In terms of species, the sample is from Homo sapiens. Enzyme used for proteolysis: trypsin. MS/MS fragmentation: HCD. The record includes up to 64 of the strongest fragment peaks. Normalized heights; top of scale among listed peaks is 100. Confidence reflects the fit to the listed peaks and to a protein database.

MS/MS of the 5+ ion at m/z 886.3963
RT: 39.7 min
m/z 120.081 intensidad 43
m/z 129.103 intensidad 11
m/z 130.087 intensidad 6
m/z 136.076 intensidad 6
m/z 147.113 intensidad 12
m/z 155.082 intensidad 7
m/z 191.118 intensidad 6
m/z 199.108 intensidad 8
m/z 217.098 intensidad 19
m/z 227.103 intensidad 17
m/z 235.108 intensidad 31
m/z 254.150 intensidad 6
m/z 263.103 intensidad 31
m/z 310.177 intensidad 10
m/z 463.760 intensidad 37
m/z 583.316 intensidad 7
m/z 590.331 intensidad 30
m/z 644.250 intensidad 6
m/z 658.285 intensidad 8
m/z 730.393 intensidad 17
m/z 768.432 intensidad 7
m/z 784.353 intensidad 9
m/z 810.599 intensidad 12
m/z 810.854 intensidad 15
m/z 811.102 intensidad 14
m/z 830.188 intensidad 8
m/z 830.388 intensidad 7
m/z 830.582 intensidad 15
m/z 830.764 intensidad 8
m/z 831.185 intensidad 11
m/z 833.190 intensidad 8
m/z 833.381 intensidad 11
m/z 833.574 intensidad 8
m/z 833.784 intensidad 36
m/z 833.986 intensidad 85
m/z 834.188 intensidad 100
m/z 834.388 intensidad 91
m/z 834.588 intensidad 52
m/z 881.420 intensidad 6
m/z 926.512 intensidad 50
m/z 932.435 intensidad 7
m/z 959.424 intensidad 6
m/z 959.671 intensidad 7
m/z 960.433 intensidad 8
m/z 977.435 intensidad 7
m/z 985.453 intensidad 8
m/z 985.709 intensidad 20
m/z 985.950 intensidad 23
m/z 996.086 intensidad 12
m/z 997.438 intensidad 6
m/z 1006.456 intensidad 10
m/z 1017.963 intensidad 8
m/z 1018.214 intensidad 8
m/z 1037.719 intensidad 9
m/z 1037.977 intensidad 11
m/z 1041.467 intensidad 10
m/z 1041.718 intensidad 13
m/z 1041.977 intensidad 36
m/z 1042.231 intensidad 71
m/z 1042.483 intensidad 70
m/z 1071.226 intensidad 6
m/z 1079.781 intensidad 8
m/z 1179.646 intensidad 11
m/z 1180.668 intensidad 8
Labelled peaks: 147.113 (y1) | 583.316 (y5) | 730.393 (y6) | 926.512 (y8) | 463.760 (y8(2+)) | 1179.646 (y11) | 590.331 (y11(2+)) | 129.103 (y1-H2O) | 130.087 (y1-NH3) | 155.082 (b2-CH4SO) | 120.081 (imm F) | 136.076 (imm Y)
Peptide candidates:
- M[Oxidation]ALLC[Carbamidomethyl]YNRGC[Carbamidomethyl]GQRFDPETNSDDAC[Carbamidomethyl]TYHPGVPVFHDALK	0.60